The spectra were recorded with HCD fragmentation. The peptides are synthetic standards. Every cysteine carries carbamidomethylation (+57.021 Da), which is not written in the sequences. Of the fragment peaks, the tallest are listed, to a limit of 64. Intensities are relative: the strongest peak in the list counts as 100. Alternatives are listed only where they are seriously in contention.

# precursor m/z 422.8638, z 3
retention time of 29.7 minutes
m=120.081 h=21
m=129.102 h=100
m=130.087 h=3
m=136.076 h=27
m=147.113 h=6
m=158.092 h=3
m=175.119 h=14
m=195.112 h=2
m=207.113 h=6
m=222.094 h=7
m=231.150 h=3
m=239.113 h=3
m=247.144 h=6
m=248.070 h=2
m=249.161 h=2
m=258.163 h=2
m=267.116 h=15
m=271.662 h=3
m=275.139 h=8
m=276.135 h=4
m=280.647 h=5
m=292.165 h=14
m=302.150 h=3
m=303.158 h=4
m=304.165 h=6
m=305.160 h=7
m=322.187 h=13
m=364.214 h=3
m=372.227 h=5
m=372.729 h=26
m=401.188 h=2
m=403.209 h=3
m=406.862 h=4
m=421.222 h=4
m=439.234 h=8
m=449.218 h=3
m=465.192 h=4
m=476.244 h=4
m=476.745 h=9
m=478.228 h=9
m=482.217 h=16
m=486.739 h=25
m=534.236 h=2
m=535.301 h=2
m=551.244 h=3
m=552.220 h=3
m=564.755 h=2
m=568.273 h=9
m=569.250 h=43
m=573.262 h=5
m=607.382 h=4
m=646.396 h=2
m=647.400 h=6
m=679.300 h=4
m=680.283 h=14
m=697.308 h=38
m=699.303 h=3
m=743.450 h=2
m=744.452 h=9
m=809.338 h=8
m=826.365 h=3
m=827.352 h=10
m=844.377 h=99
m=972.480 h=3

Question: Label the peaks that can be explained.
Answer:
* 175.119 = y1 +R
* 322.187 = y2 +F
* 482.217 = y3 +C
* 569.250 = y4 +S
* 697.308 = y5 +Q
* 844.377 = y6 +F
* 972.480 = y7 +K
* 486.739 = y7^2+
* 568.273 = y8^2+ +Y
* 158.092 = y1-17
* 305.160 = y2-17
* 465.192 = y3-17
* 551.244 = y4-18
* 552.220 = y4-17
* 679.300 = y5-18
* 680.283 = y5-17
* 826.365 = y6-18
* 827.352 = y6-17
* 478.228 = y7-17^2+
* 267.116 = a2
* 248.070 = SC internal
* 276.135 = FQ internal
* 292.165 = YK internal
* 439.234 = YKF internal
* 120.081 = F immonium
* 136.076 = Y immonium

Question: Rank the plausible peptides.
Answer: MYKFQSCFR (0.99)

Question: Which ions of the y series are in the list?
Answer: y1, y2, y3, y4, y5, y6, y7 and y8.

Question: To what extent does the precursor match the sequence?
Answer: A theoretical m/z of 422.8635 puts the error at +0.8 ppm.

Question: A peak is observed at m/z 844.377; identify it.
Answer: The m/z 844.377 peak is y6, meaning the last 6 residues (FQSCFR), charge 1+.